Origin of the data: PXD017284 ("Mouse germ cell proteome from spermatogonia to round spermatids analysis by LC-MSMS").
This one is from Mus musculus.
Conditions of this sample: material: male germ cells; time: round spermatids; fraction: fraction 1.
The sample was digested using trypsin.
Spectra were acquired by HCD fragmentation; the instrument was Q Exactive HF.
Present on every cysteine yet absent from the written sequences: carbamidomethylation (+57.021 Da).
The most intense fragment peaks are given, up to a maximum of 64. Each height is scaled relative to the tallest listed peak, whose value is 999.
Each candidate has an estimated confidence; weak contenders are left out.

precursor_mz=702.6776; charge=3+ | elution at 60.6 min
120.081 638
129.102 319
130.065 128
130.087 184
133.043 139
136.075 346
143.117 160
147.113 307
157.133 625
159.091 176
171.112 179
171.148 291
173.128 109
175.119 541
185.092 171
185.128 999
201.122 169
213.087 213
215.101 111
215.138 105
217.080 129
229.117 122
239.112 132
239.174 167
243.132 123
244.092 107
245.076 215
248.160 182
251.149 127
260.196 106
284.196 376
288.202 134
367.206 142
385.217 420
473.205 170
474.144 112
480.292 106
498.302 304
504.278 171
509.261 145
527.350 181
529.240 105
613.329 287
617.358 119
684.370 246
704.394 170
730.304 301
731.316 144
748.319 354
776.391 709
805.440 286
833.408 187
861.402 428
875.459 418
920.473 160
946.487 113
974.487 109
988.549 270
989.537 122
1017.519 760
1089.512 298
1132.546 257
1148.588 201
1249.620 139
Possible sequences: {"RGSGDTSSLIDPDTSLSELR": "99%"}
Modified residues: none | Calculated monoisotopic mass: 2105.0237 Da | Mass error: -6.0 ppm | Explained intensity: 30% | Bonds covered: 12 of 19 | From protein: Leucine-rich repeat flightless-interacting protein 2 (Lrrfip2, Q91WK0) | Protein positions: 109-128 | Protein's organism: Mus musculus | Stretches of unproven order: R1-D5, T6-S8, S17-E18
Labelled peaks: 175.119 (y1) | 288.202 (y2) | 504.278 (y4) | 617.358 (y5) | 704.394 (y6) | 805.440 (y7) | 920.473 (y8) | 1017.519 (y9) | 509.261 (y9++) | 1132.546 (y10) | 473.205 (b5) | 748.319 (b8) | 861.402 (b9) | 974.487 (b10) | 1089.512 (b11) | 730.304 (b8-H2O) | 833.408 (a9) | 946.487 (a10)